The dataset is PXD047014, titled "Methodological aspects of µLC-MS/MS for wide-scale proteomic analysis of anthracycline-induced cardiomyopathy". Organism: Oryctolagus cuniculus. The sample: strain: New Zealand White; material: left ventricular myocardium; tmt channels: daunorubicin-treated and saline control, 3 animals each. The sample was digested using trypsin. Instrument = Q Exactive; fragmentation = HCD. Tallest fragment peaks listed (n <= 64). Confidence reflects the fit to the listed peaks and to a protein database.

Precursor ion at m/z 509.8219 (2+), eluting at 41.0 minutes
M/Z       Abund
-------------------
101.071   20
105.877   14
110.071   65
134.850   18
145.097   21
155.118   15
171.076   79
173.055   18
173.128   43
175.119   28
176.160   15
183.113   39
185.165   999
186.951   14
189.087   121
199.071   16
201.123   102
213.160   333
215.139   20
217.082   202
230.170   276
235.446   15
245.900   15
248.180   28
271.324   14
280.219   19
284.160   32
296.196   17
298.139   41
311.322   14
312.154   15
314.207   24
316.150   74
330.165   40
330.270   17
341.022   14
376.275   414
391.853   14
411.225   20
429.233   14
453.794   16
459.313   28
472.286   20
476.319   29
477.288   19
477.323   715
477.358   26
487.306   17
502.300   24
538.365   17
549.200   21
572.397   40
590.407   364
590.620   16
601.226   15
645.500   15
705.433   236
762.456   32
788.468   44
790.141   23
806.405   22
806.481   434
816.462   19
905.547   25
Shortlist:
1) IVTDLTK[+229.1629] (70%)
2) LVTDLTK[+229.1629] (25%)
Leucine and isoleucine cannot be told apart here.
Peaks accounted for (best match):
int VT-CO 173.13
int VT-H2O 183.11
a2 185.17
int TD-CO 189.09
int TD-H2O 199.07
int VT 201.12
b2 213.16
int LT 215.14
int TD 217.08
whole tag 230.17
b3-H2O 296.20
int VTD-H2O 298.14
int TDL-H2O 312.15
b3 314.21
int VTD 316.15
int TDL 330.17
y1 376.28
b4-H2O 411.23
b4 429.23
y2-H2O 459.31
y2 477.32
y3-H2O 572.40
y3 590.41
y4 705.43
y5-H2O 788.47
y5 806.48
y6 905.55